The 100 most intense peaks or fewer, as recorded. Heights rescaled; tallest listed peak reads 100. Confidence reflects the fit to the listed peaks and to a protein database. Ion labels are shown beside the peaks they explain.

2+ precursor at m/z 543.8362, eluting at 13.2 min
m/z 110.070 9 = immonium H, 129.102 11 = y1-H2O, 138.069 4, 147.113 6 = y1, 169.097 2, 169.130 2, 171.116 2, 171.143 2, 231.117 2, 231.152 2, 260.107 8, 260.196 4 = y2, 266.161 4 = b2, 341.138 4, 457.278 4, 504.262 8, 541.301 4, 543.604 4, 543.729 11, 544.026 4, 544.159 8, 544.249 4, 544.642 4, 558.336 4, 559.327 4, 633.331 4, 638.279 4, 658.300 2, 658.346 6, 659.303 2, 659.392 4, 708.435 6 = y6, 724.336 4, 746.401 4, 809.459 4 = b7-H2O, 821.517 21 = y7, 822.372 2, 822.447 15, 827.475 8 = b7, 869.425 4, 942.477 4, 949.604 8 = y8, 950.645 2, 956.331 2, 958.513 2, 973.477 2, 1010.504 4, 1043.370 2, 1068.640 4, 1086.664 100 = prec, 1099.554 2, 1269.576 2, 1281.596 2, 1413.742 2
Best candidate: HKLSTFILK
How sure: confident, 99%
Competing matches: none in contention
Chemical formula: C52H87N13O12
Theoretical neutral mass: 1085.6597 Da
Precursor error: -1.7 ppm
Share of listed intensity explained: 53%
Stretches of unproven order: S4-I7

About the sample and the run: Enzyme used for proteolysis: trypsin. The experiment used TripleTOF 6600+ as its mass spectrometer.